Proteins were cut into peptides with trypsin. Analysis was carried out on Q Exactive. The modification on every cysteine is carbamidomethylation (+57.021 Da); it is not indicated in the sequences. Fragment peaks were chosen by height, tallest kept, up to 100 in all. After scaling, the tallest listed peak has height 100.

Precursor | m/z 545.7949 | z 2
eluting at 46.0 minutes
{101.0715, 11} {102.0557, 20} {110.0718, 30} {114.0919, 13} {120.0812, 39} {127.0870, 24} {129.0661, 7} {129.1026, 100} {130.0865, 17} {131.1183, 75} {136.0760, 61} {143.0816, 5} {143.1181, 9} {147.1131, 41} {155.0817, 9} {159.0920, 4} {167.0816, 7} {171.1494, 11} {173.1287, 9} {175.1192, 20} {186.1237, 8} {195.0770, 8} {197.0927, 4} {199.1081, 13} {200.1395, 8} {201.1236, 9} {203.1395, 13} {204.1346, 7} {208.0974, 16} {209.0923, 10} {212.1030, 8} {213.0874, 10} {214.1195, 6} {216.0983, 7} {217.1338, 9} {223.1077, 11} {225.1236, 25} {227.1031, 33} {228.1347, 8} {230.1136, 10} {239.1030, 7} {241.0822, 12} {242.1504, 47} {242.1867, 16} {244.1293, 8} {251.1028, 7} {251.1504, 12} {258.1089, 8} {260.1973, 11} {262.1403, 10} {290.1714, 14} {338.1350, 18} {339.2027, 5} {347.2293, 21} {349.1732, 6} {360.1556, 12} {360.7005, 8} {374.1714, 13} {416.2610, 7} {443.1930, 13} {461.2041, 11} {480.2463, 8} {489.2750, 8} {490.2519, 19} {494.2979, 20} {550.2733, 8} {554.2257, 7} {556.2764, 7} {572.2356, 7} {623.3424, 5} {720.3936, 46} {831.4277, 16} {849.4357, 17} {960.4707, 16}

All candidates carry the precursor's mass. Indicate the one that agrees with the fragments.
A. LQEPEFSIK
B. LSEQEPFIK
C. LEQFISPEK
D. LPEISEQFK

The answer is A. Matches (b and y ions) = 9 for A, 3 for B, 3 for C and 1 for D.

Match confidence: very high
Identified fragments: [(147.1131, "y1"), (260.1973, "y2"), (347.2293, "y3"), (494.2979, "y4"), (623.3424, "y5"), (720.3936, "y6"), (360.7005, "y6 2+"), (849.4357, "y7"), (242.1504, "b2"), (129.1026, "y1-H2O"), (130.0865, "y1-NH3"), (242.1867, "y2-H2O"), (831.4277, "y7-H2O"), (960.4707, "y8-NH3"), (480.2463, "y8-H2O 2+"), (225.1236, "b2-NH3"), (374.1714, "internal-PEF"), (461.2041, "internal-PEFS"), (101.0715, "imm(Q)"), (102.0557, "imm(E)"), (120.0812, "imm(F)")]